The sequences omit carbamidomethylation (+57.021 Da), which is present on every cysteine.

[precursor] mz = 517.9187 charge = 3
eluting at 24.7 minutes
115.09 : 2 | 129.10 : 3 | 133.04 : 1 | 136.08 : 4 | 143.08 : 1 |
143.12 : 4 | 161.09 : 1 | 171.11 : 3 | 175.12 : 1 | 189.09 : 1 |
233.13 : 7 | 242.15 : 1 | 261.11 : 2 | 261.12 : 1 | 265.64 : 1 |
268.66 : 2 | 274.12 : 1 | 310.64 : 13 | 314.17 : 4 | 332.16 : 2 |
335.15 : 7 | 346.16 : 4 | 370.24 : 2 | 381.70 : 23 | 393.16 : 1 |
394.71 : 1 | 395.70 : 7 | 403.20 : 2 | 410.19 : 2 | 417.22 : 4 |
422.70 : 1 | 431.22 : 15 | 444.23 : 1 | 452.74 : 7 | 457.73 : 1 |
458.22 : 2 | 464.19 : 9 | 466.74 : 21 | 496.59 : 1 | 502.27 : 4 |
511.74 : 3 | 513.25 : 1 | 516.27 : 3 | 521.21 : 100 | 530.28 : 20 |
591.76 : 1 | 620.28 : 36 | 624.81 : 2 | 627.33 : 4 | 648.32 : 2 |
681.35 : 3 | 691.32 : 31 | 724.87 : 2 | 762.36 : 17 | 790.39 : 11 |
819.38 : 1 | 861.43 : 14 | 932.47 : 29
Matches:
* KQLCPYAAVGECR | firm
Mods: only the fixed ones; Monoisotopic mass: 1550.7334 Da; Backbone bonds with an ion: 10 of 12; Observed mass: 1550.734 Da
Ions assigned:
y1	175.12
y2	335.15
y3	464.19
y4	521.21
y4^2	261.11
y5	620.28
y5^2	310.64
y6	691.32
y6^2	346.16
y7	762.36
y9^2	511.74
y10^2	591.76
b3	370.24
b4	530.28
b4^2	265.64
b5	627.33
b5^2	314.17
b6	790.39
b6^2	395.70
b7	861.43
b7^2	431.22
b8	932.47
b8^2	466.74
b9^2	516.27
b4-17	513.25
b7-17^2	422.70
b8-18^2	457.73
b8-17^2	458.22
AA-28 internal	115.09
AA internal	143.08
AV-28 internal	143.12
AV internal	171.11
PY-28 internal	233.13
QL internal	242.15
PY internal	261.12
LC internal	274.12
PYA internal	332.16
PYAA internal	403.20
Imm-C(cam)	133.04
Imm-Y	136.08

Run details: The sample: run type: standard. The experiment used HCD for fragmentation. Sample: chemically synthesised peptides.